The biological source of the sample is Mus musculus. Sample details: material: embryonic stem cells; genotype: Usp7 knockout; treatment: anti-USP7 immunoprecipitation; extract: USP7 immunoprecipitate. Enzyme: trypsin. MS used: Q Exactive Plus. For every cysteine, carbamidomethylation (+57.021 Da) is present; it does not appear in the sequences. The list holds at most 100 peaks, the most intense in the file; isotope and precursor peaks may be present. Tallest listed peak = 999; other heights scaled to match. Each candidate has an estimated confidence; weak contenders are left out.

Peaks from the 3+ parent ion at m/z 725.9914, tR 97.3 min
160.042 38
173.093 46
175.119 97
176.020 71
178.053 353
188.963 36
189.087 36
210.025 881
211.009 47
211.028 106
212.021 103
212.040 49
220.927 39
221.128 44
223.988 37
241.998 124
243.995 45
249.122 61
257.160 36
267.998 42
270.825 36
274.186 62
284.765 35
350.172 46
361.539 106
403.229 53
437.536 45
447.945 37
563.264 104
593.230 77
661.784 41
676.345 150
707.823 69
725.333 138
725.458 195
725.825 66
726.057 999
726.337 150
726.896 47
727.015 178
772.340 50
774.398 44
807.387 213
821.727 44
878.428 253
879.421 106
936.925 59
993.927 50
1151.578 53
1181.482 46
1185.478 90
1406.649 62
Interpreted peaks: 175.119 -> y_1, 274.186 -> y_2, 403.229 -> y_3, 563.264 -> y_4, 676.345 -> y_5, 807.387 -> y_6, 878.428 -> y_7, 1406.649 -> y_12, 772.340 -> y_13 2+, 936.925 -> y_16 2+, 173.093 -> b_2, 1185.478 -> b_11, 593.230 -> b_11 2+, 257.160 -> y_2-NH3, 993.927 -> y_17-NH3 2+
Assignment: ATMNNTHGDQDLAMLCEVR
Probability correct: 99%
Other contenders: none in contention
PTMs: only the fixed ones; Elemental formula: C86H142N28O32S3; Bond coverage: 12 of 18; Protein: Coiled-coil domain-containing protein 77 (Ccdc77, Q9CZH8); Residues: 441-459; Species: Mus musculus; Measured neutral mass: 2174.952 Da